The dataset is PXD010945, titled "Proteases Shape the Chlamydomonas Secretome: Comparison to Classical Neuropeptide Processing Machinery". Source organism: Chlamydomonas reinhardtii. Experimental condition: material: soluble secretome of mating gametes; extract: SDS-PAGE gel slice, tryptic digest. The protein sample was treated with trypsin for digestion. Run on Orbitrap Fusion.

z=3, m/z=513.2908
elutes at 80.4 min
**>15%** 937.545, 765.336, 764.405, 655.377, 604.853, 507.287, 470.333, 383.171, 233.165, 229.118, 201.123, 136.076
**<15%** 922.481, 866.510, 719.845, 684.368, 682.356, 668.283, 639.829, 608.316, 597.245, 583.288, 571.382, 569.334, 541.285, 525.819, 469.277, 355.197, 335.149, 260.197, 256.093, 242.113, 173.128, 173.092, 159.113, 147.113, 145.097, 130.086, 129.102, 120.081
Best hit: DLTASIAGTHTPILK, probability 99%
Elemental formula: C68H116N18O22 | Theoretical neutral mass: 1536.8512 Da | Intensity explained: 61% | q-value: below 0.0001 | Source protein: Uncharacterized protein (CHLRE_07g339700v5, A8ITJ3)
Fragment annotation: 129.102 -> y1-H2O, 130.086 -> y1-NH3, 145.097 -> int TA-CO, 147.113 -> y1, 173.092 -> int TA, 201.123 -> a2, 229.118 -> b2, 260.197 -> y2, 469.277 -> y9^2, 470.333 -> y4, 507.287 -> prec-H2O^3, 525.819 -> y10^2, 569.334 -> y11^2, 571.382 -> y5, 604.853 -> y12^2, 655.377 -> y13^2, 866.510 -> y8, 937.545 -> y9